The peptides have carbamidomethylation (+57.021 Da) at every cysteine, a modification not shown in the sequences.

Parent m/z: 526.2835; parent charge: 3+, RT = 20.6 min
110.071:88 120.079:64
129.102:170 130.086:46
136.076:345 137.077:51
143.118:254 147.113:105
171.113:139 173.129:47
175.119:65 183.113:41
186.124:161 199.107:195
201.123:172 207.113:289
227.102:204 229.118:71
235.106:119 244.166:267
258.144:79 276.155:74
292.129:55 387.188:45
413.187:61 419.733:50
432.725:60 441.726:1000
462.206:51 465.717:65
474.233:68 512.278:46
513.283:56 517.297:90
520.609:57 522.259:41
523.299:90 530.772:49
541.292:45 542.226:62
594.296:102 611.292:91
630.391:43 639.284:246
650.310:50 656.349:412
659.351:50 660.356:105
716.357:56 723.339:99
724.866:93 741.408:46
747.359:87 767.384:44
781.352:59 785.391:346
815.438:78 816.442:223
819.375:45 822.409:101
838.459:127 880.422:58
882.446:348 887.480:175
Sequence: KFREEEQLLQEK (fairly high)
Formula: C69H113N19O23 | Precursor error: +1.9 ppm | Backbone bonds with an ion: 6 of 11 | Source protein: Trichohyalin (TCHH, A0A3Q1LZM5) | Species: Bos taurus
Annotated peaks: 120.08 imm. F | 129.10 y1-H2O | 130.09 y1-NH3 | 147.11 y1 | 258.14 y2-H2O | 276.16 y2 | 387.19 y3-NH3 | 465.72 b7-NH3^2 | 474.23 b7^2 | 517.30 y4 | 520.61 precursor-NH3^3 | 522.26 b8-NH3^2 | 530.77 b8^2 | 630.39 y5 | 716.36 y11-NH3^2 | 724.87 y11^2 | 741.41 y6-NH3 | 887.48 y7

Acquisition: Sample origin: Bos taurus. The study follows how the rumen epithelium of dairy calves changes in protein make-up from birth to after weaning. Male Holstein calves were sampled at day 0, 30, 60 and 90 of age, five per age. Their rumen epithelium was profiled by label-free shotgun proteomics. Recorded for this sample: strain: Holstein; material: rumen epithelium. Protease for the digest: trypsin. Acquired on Q Exactive HF with HCD.